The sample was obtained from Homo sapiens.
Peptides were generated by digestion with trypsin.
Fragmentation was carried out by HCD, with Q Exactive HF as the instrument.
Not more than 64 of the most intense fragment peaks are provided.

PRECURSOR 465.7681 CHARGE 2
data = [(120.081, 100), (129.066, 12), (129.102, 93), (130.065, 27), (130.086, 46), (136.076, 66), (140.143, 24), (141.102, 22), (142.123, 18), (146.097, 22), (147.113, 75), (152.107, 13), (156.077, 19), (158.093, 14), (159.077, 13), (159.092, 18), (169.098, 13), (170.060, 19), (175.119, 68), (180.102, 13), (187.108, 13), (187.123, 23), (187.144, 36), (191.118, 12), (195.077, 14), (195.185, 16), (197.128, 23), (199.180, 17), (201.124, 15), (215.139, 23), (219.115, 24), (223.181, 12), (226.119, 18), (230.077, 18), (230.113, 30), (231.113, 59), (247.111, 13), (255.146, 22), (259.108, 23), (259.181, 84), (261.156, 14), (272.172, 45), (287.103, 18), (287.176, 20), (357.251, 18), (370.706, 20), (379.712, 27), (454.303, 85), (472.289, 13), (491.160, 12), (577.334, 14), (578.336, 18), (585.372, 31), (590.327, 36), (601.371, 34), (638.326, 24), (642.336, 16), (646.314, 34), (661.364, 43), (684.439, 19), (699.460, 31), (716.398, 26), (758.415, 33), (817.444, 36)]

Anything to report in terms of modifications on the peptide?
None.

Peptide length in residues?
It contains 8 residues.

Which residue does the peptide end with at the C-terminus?
The residue is lysine (K).

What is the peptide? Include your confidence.
* LTDFPPIK 99%

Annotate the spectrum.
{"imm(F)": 120.081, "y1-H2O": 129.102, "y1-NH3": 130.086, "y1": 147.113, "a2": 187.144, "b2-H2O": 197.128, "b2": 215.139, "y3": 357.251, "y4": 454.303, "y5": 601.371, "y6": 716.398, "y7": 817.444}